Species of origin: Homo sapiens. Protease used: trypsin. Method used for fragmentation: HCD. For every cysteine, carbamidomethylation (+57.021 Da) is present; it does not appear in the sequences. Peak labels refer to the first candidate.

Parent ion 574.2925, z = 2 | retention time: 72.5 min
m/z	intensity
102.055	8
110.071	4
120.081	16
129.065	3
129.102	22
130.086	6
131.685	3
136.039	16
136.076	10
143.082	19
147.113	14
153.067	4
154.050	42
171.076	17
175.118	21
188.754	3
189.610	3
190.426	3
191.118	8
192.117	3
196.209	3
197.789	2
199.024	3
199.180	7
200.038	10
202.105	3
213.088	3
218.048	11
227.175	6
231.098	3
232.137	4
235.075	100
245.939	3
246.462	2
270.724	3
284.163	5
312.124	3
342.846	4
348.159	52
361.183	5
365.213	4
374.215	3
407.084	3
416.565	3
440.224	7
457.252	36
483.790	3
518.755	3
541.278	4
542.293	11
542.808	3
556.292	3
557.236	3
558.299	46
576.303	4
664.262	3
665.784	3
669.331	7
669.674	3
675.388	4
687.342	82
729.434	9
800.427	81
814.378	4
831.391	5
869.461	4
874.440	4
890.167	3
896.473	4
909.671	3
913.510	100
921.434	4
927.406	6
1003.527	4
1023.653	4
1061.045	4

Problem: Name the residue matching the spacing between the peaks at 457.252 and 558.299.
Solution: The gap amounts to 101.047; the matching residue is threonine (T) at residue mass 101.048.

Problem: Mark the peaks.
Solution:
y(1) +R 175.118
y(2) +G 232.137
y(4) +PQ 457.252
y(5) +T 558.299
y(6) +E 687.342
y(7) +L 800.427
y(8) +L 913.510
b(2) +SM[Oxidation] 235.075
b(3) +L 348.159
y(4)-NH3 440.224
y(5)-NH3 541.278
y(6)-H2O 669.331
b(2)-CH4SO 171.076
b(3)-CH4SO 284.163
precursor-CH4SO++ 542.293
int. LL-CO 199.180
int. ET-H2O 213.088
int. LL 227.175
int. ET 231.098
imm E 102.055

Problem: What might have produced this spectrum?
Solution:
  SM[Oxidation]LLETPQGR (firm, 99%)

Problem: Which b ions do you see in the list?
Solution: b2 and b3.

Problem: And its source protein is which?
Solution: ATP-dependent RNA helicase DHX58 (DHX58, Q96C10), residues 637 to 646.